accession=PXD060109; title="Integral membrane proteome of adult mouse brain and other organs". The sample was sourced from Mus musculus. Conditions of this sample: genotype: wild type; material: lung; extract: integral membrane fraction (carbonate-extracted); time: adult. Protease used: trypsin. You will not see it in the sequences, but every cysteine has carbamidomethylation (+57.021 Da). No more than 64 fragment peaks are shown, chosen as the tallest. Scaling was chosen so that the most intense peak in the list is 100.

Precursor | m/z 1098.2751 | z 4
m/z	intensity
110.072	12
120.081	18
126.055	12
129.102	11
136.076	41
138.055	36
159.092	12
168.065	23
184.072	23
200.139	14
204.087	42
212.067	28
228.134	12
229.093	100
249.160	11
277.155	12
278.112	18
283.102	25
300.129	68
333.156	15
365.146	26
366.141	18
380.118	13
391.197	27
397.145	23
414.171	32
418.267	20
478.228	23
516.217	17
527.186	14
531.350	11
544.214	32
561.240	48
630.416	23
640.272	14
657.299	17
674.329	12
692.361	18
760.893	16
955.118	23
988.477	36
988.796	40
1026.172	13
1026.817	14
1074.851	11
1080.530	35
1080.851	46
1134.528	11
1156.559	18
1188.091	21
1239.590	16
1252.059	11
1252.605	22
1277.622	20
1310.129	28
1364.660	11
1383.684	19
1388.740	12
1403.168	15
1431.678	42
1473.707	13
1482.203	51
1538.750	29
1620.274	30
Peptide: NNANFLSYNIYLTGWDESQANHFAVHHDEEKDVITGLK, high
PTMs: none
Molecular formula: C196H285N53O63
Calculated monoisotopic mass: 4389.0727 Da
Precursor error: -0.3 ppm
Backbone bonds with an ion: 19 of 37
Source protein: NADPH oxidase 2 (Cybb, Q61093)
Location: 469-506
What each peak is: H immonium at 110.07, F immonium at 120.08, y_1-H2O at 129.10, Y immonium at 136.08, W immonium at 159.09, NI-CO internal at 200.14, b_2-NH3 at 212.07, NI internal at 228.13, b_2 at 229.09, IY-CO internal at 249.16, IY internal at 277.16, YN internal at 278.11, b_3-NH3 at 283.10, b_3 at 300.13, ANF internal at 333.16, SYN internal at 365.15, YNI internal at 391.20, b_4-NH3 at 397.15, b_4 at 414.17, y_4 at 418.27, LSYN internal at 478.23, y_5 at 531.35, b_5-NH3 at 544.21, b_5 at 561.24, y_6 at 630.42, b_6-NH3 at 657.30, b_6 at 674.33, y_12²⁺ at 692.36, y_13²⁺ at 760.89, y_26³⁺ at 988.48, y_27³⁺ at 1026.17, y_19²⁺ at 1080.53, b_10-NH3 at 1134.53, y_21²⁺ at 1188.09, y_32³⁺ at 1239.59, y_22²⁺ at 1252.61, y_23²⁺ at 1310.13, y_24²⁺ at 1403.17, y_25²⁺ at 1431.68, y_26-NH3²⁺ at 1473.71, y_26²⁺ at 1482.20, y_27²⁺ at 1538.75, y_28²⁺ at 1620.27